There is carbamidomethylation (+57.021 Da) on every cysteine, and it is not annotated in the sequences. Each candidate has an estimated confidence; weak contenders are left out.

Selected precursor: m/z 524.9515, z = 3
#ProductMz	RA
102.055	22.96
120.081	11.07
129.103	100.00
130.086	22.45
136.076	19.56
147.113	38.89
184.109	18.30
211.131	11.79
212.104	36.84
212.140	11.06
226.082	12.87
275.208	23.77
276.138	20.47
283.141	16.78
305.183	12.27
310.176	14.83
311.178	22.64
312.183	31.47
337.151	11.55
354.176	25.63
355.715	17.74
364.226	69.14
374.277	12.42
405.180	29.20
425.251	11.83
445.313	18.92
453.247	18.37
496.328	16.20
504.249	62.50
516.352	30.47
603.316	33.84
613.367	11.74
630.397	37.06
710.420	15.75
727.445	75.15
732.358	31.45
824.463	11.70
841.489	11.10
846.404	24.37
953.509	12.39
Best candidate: M[+15.9949]KEVVENPNAAVKK (confidence 99%)
PTMs: oxidation on M1
Molecular formula: C67H117N19O22S
Matched intensity: 83%
Cleavages seen: 12 of 13
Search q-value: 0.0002
Protein: (R)-2-hydroxyisocaproyl-CoA dehydratase beta subunit (hadC, Q5U923)
Protein positions: 8-21
Species: Clostridioides difficile
Peak identities: 129.103: y1-H2O, 727.445: y7, 364.226: y7(2+), 504.249: b4, 147.113: y1, 630.397: y6, 212.104: int. NP, 603.316: b5, 732.358: b6, 516.352: y5, 405.180: b3, 354.176: int. PNAA, 846.404: b7, 275.208: y2, 102.055: imm E, 130.086: y1-NH3, 276.138: b2, 445.313: y4, 453.247: int. PNAAV, 184.109: int. NP-CO, 355.715: y7-NH3(2+), 283.141: int. PNA, 710.420: y7-NH3, 374.277: y3, 953.509: y9-NH3, 613.367: y6-NH3, 824.463: y8-NH3, 841.489: y8, 212.140: b2-CH4SO

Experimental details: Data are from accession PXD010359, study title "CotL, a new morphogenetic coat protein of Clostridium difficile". The analysed material came from Clostridioides difficile 630. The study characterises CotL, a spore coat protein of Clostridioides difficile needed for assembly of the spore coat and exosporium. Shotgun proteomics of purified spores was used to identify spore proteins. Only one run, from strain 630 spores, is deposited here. The protein sample was treated with trypsin for digestion. Measured on Q Exactive HF (HCD).